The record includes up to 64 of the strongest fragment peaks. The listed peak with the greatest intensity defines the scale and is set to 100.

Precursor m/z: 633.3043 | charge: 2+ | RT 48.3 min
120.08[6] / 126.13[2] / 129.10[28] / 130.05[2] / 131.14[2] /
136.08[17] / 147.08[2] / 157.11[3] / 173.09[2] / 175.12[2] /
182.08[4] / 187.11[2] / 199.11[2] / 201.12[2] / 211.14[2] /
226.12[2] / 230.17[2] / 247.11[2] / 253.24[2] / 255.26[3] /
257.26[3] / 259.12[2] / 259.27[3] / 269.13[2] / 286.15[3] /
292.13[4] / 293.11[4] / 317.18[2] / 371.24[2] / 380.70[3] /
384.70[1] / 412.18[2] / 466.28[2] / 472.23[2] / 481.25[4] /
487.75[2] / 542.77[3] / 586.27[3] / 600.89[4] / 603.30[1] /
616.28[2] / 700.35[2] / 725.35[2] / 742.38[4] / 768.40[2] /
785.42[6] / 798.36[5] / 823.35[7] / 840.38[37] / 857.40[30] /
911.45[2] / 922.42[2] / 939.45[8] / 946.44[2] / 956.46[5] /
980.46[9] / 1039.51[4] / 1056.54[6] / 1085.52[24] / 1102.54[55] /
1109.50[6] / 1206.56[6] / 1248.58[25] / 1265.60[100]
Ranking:
1. REWNRDVQY | 99%
PTMs: none | Intensity explained: 48% | Cleavages seen: 7 of 8 | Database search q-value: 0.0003 | Source protein: Signal recognition particle 19 kDa protein (SRP19, P09132) | Protein's organism: Homo sapiens | Measured neutral mass: 1264.594 Da | Residues whose order the peaks leave open: V7-Q8
Fragment matches:
| m/z | ion |
|---|---|
| 1265.60 | prec |
| 840.38 | b6-NH3 |
| 857.40 | b6 |
| 136.08 | Imm-Y |
| 980.46 | y7 |
| 939.45 | b7-NH3 |
| 1109.50 | y8 |
| 182.08 | y1 |
| 292.13 | y2-H2O |
| 742.38 | b5 |
| 293.11 | y2-NH3 |
| 586.27 | b4 |
| 542.77 | b8 2+ |
| 286.15 | b2 |
| 725.35 | b5-NH3 |
| 472.23 | b3 |
| 269.13 | b2-NH3 |

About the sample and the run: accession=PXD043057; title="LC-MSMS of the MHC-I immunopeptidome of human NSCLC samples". The sample is from Homo sapiens. Conditions of this sample: material: lung tumor tissue; clinical group: non-small cell lung carcinoma; extract: MHC class I immunoprecipitation (W6/32), eluted peptides. The samples were not digested with a protease. The measurements were made on orbitrap.